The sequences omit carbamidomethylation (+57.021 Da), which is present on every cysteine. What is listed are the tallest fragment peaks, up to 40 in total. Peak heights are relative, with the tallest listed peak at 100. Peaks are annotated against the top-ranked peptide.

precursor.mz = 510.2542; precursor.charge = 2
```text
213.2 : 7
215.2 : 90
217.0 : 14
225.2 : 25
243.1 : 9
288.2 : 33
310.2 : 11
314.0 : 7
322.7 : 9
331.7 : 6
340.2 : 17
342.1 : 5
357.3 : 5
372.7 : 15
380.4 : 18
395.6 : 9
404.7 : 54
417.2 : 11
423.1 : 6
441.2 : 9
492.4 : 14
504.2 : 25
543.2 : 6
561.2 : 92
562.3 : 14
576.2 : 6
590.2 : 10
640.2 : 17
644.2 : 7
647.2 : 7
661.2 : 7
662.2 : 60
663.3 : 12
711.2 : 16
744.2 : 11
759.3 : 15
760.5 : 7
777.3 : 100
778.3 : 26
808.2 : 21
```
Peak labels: 288.2 (y2 +LR), 417.2 (y3 +E), 504.2 (y4 +S), 561.2 (y5 +G), 662.2 (y6 +T), 331.7 (y6++), 777.3 (y7 +D), 243.1 (b2 +EI), 543.2 (y5-H2O), 644.2 (y6-H2O), 759.3 (y7-H2O), 225.2 (b2-H2O), 340.2 (b3-H2O), 441.2 (b4-H2O), 215.2 (a2), 562.3 (y5 13C), 663.3 (y6 13C), 760.5 (y7-H2O 13C), 778.3 (y7 13C)
Best hit: EIDTGSELR
P(correct): 0.99
Modifications: none
Theoretical neutral mass: 1018.4931 Da
Bonds covered: 6 of 8
Source protein: Serine protease Do-like HtrA (htrA, O34358)
Location: 403-411
Stretches of unproven order: E1-I2, L8-R9

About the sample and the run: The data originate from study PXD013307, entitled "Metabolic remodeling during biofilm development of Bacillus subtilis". The sample was prepared from Bacillus subtilis subsp. subtilis NCIB 3610 = ATCC 6051 = DSM 10. The sample: strain: NCIB 3610; material: pellicle biofilm cells; time: 28 h. Peptides were produced with trypsin as the protease. Fragmentation | HCD. Low-resolution MS/MS; allow 0.5 m/z on fragment masses.